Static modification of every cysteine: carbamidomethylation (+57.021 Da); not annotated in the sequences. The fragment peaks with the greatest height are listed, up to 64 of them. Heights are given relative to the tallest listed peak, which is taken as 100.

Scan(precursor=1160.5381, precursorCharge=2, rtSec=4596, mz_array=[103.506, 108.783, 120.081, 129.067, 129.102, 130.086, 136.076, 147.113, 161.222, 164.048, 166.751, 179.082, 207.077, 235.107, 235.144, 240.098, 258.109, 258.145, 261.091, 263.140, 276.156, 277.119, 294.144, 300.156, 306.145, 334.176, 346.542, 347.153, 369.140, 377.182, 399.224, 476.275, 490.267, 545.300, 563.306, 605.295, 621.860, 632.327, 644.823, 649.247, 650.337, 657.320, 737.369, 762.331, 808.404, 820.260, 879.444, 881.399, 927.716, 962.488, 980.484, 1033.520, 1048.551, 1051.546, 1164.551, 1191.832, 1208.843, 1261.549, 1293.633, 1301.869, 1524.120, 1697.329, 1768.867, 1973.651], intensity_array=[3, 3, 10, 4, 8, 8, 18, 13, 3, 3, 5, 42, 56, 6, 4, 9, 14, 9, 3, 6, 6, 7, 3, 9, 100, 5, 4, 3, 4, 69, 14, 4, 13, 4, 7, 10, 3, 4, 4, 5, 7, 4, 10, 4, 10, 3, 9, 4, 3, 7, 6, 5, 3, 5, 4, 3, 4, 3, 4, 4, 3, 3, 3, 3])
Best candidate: (+43.01)-YVALDFEQEMATAASSSSLEK
Estimated confidence: very high
Modifications: carbamylation on the N-terminus
Error: +1.7 ppm
Precursor neutral mass: 2319.062 Da
Order not fixed by the main ion series: F6-E7, Q8-A11, S18-L19
Peaks accounted for:
ion	m/z
b2	306.15
b3	377.18
b1	207.08
a1	179.08
imm Y	136.08
internal-VALD	399.22
internal-EQ	258.11
b4	490.27
y1	147.11
y7	737.37
b5	605.30
imm F	120.08
y8	808.40
y9	879.44
internal-ALD	300.16
y2-H2O	258.15
internal-EQ-H2O	240.10
y1-H2O	129.10
y1-NH3	130.09
y5	563.31
y6	650.34
internal-FE	277.12
y10-H2O	962.49
y2	276.16
y10	980.48
y11-H2O	1033.52
y5-H2O	545.30
y4	476.28
y12-H2O	1164.55
y6-H2O	632.33
b7	881.40
internal-EM	261.09

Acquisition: The sample was prepared from Homo sapiens. Conditions of this sample: clinical group: histologically normal; time: adult; material: monocytes; extract: basic reversed-phase peptide fractionation; method: basic reversed-phase fractionation, LTQ Orbitrap Velos; fraction: 06. Fragmentation | HCD.